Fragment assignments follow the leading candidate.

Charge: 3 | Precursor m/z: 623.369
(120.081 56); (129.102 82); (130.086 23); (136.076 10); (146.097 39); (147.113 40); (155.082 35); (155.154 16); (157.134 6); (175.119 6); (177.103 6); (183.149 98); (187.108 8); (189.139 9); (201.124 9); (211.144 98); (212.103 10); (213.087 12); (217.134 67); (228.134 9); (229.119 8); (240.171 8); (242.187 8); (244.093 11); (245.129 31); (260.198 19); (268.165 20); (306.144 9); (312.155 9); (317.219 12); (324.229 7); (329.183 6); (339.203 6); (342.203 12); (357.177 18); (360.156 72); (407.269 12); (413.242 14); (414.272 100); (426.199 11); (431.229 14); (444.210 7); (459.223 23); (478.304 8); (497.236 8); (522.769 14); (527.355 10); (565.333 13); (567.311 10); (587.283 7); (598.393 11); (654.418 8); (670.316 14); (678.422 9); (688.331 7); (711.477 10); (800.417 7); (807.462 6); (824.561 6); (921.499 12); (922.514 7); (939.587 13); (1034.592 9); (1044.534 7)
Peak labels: y4 at 414.272; internal LP-28 at 183.149; internal LP at 211.144; y1-18 at 129.102; b3 at 360.156; a2 at 217.134; imm(F) at 120.081; y1 at 147.113; a1 at 146.097; internal PG at 155.082; b2 at 245.129; b4 at 459.223; y1-17 at 130.086; internal LPG at 268.165; y2 at 260.198; internal DILA at 413.242; b9^2 at 522.769; a4 at 431.229; b6-18 at 670.316; y9 at 939.587; y3 at 317.219; internal DIL at 342.203; y6 at 598.393; y7 at 711.477; y5 at 527.355; internal VQ at 228.134; internal DI-28 at 201.124; y2-18 at 242.187; internal DI at 229.119; internal DVQT at 444.210; b5 at 587.283; b9 at 1044.534; b6 at 688.331; internal VQT at 329.183; internal ALPG at 339.203; y8 at 824.561
First choice: [+26.0157]-FADVQTLKDILALPGIK [0.90]
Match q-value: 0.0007 | Source protein: Ankyrin repeat protein (TDE_2693, Q73J83)

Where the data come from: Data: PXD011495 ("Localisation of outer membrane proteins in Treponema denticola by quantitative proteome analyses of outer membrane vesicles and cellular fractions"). Sample: Treponema denticola ATCC 35405. The sample: strain: ATCC 35405. The protein sample was treated with trypsin for digestion. Run on Q Exactive, fragmented with HCD.